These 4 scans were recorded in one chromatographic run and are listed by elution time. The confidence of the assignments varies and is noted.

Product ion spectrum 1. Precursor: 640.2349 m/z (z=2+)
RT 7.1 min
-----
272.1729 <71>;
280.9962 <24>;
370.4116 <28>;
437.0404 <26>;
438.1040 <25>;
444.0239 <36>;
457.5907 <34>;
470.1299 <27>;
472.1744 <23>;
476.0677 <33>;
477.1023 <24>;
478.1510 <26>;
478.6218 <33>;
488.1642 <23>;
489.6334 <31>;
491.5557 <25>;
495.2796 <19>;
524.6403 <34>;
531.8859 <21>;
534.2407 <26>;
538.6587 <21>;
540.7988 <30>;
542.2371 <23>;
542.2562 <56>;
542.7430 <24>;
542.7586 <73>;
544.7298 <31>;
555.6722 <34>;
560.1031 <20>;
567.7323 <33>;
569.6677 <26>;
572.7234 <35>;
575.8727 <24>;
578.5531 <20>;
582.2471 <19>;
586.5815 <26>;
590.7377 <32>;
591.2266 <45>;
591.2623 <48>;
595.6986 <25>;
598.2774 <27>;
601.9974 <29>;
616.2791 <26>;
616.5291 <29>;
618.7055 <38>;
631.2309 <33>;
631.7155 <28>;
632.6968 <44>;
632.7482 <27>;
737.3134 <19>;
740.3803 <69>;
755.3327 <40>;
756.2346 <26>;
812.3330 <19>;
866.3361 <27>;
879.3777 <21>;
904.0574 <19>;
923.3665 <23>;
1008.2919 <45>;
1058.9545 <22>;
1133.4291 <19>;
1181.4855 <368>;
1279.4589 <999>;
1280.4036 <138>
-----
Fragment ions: none made
Best candidate: unknown

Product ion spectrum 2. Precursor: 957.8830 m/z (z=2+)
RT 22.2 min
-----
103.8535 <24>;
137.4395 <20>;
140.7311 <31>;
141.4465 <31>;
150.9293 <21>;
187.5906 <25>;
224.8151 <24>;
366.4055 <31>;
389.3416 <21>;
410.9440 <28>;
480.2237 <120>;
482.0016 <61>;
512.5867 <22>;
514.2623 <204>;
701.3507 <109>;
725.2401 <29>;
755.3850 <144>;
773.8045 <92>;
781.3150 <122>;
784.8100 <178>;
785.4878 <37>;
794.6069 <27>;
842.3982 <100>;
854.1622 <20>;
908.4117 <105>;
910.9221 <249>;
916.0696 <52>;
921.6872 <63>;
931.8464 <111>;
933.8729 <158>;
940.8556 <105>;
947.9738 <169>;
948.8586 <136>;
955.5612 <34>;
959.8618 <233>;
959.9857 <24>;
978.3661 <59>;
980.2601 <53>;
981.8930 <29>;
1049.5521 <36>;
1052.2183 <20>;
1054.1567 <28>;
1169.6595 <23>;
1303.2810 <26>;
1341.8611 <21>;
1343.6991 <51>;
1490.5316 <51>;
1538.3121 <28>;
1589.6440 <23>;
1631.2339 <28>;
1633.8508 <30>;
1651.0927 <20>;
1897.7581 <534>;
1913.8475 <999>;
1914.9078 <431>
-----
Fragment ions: none made
Best candidate: no reliable match

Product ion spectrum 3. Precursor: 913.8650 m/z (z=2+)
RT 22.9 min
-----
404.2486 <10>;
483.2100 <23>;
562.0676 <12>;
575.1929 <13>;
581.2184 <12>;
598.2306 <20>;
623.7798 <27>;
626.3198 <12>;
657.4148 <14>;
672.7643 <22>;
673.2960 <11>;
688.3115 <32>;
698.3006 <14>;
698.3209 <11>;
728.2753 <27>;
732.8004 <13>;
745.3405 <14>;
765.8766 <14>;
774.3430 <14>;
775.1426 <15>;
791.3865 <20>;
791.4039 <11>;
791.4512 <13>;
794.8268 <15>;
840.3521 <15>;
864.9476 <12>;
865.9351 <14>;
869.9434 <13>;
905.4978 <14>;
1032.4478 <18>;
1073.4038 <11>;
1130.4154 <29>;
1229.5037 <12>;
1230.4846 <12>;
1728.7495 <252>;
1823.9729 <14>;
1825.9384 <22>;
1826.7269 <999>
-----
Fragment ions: none made
Best candidate: no confident match

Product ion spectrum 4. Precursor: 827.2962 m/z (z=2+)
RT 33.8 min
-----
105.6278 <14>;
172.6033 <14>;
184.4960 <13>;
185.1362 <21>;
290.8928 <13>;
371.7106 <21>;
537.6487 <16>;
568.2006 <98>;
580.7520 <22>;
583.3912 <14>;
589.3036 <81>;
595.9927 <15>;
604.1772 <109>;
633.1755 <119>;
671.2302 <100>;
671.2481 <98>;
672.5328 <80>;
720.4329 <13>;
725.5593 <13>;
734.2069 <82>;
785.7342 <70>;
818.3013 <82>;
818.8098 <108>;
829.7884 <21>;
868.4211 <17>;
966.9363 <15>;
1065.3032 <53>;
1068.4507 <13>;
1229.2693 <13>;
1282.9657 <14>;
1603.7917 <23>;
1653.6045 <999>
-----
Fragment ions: none made
Best candidate: not identified

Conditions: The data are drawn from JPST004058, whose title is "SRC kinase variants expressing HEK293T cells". The origin of the sample is Homo sapiens. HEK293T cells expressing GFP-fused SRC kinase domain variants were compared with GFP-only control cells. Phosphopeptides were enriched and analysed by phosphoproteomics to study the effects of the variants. The sample: strain: HEK293T; material: cell lysate; extract: TiO2 phosphopeptide enrichment. Protease for the digest: trypsin.